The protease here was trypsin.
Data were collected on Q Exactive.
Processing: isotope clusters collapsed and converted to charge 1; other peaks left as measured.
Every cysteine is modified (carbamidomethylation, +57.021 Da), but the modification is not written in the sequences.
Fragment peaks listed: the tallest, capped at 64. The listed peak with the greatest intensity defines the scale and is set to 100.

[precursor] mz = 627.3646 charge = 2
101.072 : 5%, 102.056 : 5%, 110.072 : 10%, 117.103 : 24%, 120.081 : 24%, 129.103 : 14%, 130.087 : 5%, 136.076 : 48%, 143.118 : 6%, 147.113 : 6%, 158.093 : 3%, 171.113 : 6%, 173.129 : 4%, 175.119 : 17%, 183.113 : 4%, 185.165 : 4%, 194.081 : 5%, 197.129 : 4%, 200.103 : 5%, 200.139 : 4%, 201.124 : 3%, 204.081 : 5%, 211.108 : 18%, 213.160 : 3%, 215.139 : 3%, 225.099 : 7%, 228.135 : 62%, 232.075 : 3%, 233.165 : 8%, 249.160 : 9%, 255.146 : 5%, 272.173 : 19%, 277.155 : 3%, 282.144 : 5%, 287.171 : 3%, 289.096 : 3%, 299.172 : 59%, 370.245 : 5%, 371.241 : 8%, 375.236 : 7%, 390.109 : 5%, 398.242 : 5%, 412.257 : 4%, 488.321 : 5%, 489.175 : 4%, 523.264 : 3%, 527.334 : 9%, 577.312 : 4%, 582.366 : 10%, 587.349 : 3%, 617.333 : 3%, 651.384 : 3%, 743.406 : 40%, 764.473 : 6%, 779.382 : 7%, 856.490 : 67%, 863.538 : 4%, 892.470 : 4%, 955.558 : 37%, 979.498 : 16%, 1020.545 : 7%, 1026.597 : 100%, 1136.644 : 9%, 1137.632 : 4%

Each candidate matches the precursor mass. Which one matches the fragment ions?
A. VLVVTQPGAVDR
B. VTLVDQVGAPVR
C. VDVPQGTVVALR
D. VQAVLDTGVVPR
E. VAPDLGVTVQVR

Chosen: D (VQAVLDTGVVPR).

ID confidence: 0.99
Assignments: 175.119 is y1+ +R | 272.173 is y2+ +P | 371.241 is y3+ +V | 527.334 is y5+ +GV | 743.406 is y7+ +DT | 856.490 is y8+ +L | 955.558 is y9+ +V | 1026.597 is y10+ +A | 228.135 is b2+ +VQ | 299.172 is b3+ +A | 398.242 is b4+ +V | 158.093 is y1-NH3+ | 255.146 is y2-NH3+ | 1136.644 is y11-H2O+ | 1137.632 is y11-NH3+ | 211.108 is b2-NH3+ | 282.144 is b3-NH3+ | 200.139 is a2+ | 370.245 is a4+ | 143.118 is internal AV-CO | 171.113 is internal AV | 185.165 is internal VL-CO | 197.129 is internal VP | 200.103 is internal QA | 213.160 is internal VL | 412.257 is internal QAVL | 101.072 is Imm-Q